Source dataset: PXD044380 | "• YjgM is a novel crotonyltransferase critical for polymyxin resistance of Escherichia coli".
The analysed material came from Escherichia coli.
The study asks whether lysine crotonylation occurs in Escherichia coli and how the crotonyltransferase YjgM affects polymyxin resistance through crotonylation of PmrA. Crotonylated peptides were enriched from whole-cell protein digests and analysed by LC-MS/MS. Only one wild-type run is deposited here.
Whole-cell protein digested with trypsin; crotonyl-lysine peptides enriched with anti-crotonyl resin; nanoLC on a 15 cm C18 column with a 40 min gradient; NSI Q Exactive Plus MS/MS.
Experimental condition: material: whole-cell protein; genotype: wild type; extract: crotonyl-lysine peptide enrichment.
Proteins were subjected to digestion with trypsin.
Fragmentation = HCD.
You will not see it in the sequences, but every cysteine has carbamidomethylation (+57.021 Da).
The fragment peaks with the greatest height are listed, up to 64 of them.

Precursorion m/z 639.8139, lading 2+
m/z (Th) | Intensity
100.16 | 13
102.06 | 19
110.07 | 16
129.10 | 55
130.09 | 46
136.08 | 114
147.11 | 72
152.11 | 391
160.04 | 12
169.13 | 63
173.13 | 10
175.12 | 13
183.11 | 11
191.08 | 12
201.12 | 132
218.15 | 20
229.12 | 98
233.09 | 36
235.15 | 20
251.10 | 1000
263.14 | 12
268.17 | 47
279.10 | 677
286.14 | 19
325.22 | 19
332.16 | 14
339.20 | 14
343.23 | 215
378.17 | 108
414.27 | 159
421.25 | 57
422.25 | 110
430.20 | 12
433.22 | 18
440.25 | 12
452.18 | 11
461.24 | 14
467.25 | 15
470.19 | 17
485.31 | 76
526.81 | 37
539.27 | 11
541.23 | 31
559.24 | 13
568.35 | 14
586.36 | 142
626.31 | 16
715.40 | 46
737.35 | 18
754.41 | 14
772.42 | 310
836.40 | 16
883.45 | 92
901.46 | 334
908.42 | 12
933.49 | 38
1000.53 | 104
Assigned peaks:
- 147.11: y1 +K
- 343.23: y2 +K(+68.03)
- 414.27: y3 +A
- 485.31: y4 +A
- 586.36: y5 +T
- 715.40: y6 +E
- 772.42: y7 +G
- 901.46: y8 +E
- 1000.53: y9 +V
- 279.10: b2 +DY
- 378.17: b3 +V
- 129.10: y1-H2O
- 130.09: y1-NH3
- 325.22: y2-H2O
- 754.41: y7-H2O
- 883.45: y8-H2O
- 251.10: a2
- 201.12: internal VE-CO
- 229.12: internal VE
- 235.15: internal YV-CO
- 263.14: internal YV
- 268.17: internal AK(+68.03)
- 286.14: internal VEG
- 339.20: internal AAK(+68.03)
- 440.25: internal TAAK(+68.03)
- 102.06: imm. E
- 136.08: imm. Y
Assignment: DYVEGETAAK(+68.03)K (very high)
Modified residues: crotonylation on K10; Molecular formula: C56H87N13O21; Monoisotopic mass: 1277.6139 Da; Precursor mass error: -0.5 ppm; Intensity explained: 79%; Protein: Bifunctional aldehyde-alcohol dehydrogenase AdhE (adhE, P0A9Q8); Residues whose order the peaks leave open: D1-Y2